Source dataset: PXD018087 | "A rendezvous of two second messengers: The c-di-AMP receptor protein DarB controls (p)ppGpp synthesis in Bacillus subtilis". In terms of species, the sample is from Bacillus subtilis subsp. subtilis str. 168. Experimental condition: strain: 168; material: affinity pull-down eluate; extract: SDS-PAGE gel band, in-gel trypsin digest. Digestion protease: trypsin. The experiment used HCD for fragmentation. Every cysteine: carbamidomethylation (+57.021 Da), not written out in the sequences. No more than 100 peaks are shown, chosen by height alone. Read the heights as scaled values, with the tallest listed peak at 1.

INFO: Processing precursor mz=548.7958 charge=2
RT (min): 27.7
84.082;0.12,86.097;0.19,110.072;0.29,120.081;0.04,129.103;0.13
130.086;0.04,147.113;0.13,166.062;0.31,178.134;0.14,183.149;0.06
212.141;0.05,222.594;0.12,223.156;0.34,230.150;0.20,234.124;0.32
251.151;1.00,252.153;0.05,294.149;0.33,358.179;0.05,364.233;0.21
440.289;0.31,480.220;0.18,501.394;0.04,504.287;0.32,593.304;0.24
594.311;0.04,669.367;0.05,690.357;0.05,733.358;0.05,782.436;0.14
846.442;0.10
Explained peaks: Imm-K-NH3 at 84.082; Imm-L/I at 86.097; Imm-H at 110.072; y1-H2O at 129.103; y1-NH3 at 130.086; y1 at 147.113; a2 at 223.156; y2-CH4SO at 230.150; b2 at 251.151; b2 13C at 252.153; y2 at 294.149; y6-H2O²⁺ at 358.179; b3 at 364.233; y4-CH4SO at 440.289; HIND internal at 480.220; y4 at 504.287; b5 at 593.304; b5 13C at 594.311; b6 at 690.357; y6 at 733.358; y7 at 846.442
Peptide candidates: {"LHINDPIM(ox)K": "99%"}
Modified residues: oxidation on M8
Calculated mass: 1095.5747 Da
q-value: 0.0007
Protein: Cyclic di-AMP receptor B (darB, O31698)
Observed mass: 1095.577 Da